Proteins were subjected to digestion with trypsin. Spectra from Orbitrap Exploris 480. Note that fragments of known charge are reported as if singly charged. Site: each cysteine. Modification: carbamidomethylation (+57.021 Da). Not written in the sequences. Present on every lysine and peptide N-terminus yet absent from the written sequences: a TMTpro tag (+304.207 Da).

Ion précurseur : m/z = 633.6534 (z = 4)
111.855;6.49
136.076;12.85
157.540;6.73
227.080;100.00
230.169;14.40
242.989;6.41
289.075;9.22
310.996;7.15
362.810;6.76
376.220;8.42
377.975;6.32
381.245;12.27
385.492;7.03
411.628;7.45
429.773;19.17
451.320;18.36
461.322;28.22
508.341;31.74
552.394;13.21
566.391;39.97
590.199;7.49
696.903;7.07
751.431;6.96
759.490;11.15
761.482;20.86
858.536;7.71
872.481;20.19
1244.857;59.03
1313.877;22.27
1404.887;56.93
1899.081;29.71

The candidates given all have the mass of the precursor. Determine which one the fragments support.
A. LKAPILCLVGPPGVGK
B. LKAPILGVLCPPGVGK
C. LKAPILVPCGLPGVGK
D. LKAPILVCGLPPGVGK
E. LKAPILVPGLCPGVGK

A, which is LKAPILCLVGPPGVGK.

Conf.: confident, 99%
Annotation: y1 451.32; y2 508.34; y5 761.48; y5²⁺ 381.25; y6 858.54; y6²⁺ 429.77; b3²⁺ 461.32; b5²⁺ 566.39; b6 1244.86; b7 1404.89; b8²⁺ 759.49